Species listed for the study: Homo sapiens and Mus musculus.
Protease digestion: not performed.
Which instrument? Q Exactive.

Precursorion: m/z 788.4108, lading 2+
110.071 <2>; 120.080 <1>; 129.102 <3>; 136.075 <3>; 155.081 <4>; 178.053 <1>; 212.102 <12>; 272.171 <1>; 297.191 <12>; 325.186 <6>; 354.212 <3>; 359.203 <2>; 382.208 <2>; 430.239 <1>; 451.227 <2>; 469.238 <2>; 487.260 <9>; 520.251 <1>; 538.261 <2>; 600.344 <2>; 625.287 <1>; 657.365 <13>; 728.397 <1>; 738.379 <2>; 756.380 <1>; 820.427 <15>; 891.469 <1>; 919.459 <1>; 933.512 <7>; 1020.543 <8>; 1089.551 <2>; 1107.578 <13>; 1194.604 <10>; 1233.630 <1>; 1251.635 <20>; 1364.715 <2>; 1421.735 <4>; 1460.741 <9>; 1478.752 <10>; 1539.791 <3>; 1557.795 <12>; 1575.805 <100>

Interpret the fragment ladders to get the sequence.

With m/z 788.4108 and charge 2+, the precursor has a neutral mass of 1574.807 Da.

y ladder, read from the C-terminal end, beginning with water plus a proton (19.018):
y2 272.171: +253.153 = tentatively P + R, order unknown
y3 359.203: +87.032 = S
y4 430.239: +71.036 = A
y5 487.260: +57.021 = G
y6 600.344: +113.084 = L/I
y7 657.365: +57.021 = G
y8 820.427: +163.062 = Y
y9 933.512: +113.085 = L/I
y10 1020.543: +87.031 = S
y11 1107.578: +87.035 = S
y12 1194.604: +87.026 = S
y13 1251.635: +57.031 = G
y14 1364.715: +113.080 = L/I
y15 1421.735: +57.020 = G
y16 1478.752: +57.017 = G
Delta mass, final y ion to intact peptide (MH+): 97.06 = P

b series, reading in from the N-terminus, initial value a proton (1.007):
b2 155.081: +154.074 = tentatively G + P, order unknown
b3 212.102: +57.021 = G
b4 325.186: +113.084 = L/I
b5 382.208: +57.022 = G
b6 469.238: +87.030 = S
b ion 756.380: +287.142 = tentatively M + R, or T + W, order unknown
b ion 1089.551: +333.171 = unidentified residues
b ion 1460.741: +371.190 = unidentified residues
Going from the last b ion to the whole peptide (MH+ minus water): 97.06 = P

Across the two ladders, b 1460.741 to the complement of y 272.171: 156.09 = R

Peptide: PGGLGSSSLYGLGASRP | calculated mass: 1574.805 Da. Caveat: nothing in these steps tells L from I.

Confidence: very high
Ion assignments:
- precursor, 1575.81
- y13, 1251.64
- y8, 820.43
- y7, 657.37
- y11, 1107.58
- a4, 297.19
- b3, 212.10
- y12, 1194.60
- y16, 1478.75
- y5, 487.26
- b16, 1460.74
- y10, 1020.54
- y9, 933.51
- b4, 325.19
- b2, 155.08
- y15, 1421.74
- imm(Y), 136.08
- a5, 354.21
- b5, 382.21
- y6, 600.34
- b6-18, 451.23
- b6, 469.24
- b9-18, 738.38
- y14, 1364.72
- y3, 359.20
- b12, 1089.55
- b7-18, 538.26
- y2, 272.17
- y4, 430.24
- b9, 756.38
- b8-18, 625.29